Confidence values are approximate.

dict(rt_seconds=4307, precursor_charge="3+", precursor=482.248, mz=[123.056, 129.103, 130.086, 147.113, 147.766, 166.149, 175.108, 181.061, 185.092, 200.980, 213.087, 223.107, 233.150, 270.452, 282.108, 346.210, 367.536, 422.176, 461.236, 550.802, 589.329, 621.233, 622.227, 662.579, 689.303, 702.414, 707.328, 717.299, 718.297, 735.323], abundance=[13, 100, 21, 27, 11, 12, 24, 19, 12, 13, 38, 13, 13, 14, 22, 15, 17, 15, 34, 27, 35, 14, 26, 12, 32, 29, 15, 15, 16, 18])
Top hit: QDTPDSVIKDAQK
Assignment confidence: firm, 99%
Calculated mass: 1443.7205 Da | Bonds covered: 6 of 12 | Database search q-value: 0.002 | Source protein: Uncharacterized protein (AFUA_1G07500, Q4WJ24) | Position in protein: 26-38 | Precursor neutral mass: 1443.722 Da
Explained peaks: y1-H2O 129.10; y1-NH3 130.09; y1 147.11; y3 346.21; y10+++ 367.54; y4 461.24; y10++ 550.80; y5 589.33; y6 702.41

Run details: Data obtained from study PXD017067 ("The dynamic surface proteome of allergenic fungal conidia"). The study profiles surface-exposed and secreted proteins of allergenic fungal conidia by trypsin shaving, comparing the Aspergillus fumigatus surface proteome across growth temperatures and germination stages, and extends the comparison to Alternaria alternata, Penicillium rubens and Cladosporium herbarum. Conditions of this sample: strain: CEA10; material: resting conidia. Digestion enzyme: trypsin. Measured on Q Exactive.